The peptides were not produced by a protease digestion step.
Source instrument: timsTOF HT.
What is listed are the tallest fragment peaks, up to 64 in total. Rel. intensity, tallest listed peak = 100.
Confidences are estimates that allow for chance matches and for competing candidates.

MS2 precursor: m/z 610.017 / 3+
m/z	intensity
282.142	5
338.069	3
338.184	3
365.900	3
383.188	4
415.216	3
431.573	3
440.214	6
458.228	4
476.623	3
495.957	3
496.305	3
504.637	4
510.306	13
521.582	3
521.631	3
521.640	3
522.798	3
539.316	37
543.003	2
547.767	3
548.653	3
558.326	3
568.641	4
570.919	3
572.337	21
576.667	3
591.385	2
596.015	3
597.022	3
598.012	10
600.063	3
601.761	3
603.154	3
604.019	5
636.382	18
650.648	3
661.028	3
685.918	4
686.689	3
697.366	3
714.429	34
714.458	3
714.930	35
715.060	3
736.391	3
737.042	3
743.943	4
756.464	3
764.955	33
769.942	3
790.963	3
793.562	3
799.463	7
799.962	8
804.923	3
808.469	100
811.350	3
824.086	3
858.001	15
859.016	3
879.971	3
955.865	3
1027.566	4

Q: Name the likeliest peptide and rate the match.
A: (+42.01)-AVSTGVKVPRNFRLLE [0.99]

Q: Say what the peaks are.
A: y8^2 at 522.798 | y9^2 at 572.337 | y10^2 at 636.382 | y11^2 at 685.918 | y12^2 at 714.429 | y13^2 at 764.955 | y14^2 at 808.469 | y14^3 at 539.316 | y15^2 at 858.001 | b5 at 458.228 | y8-NH3 at 1027.566 | y14-H2O^2 at 799.463 | y14-NH3^2 at 799.962 | b3-H2O at 282.142 | b4-H2O at 383.188 | b5-H2O at 440.214 | b10-H2O^2 at 510.306 | p-H2O^3 at 604.019 | y12^2 13C at 714.930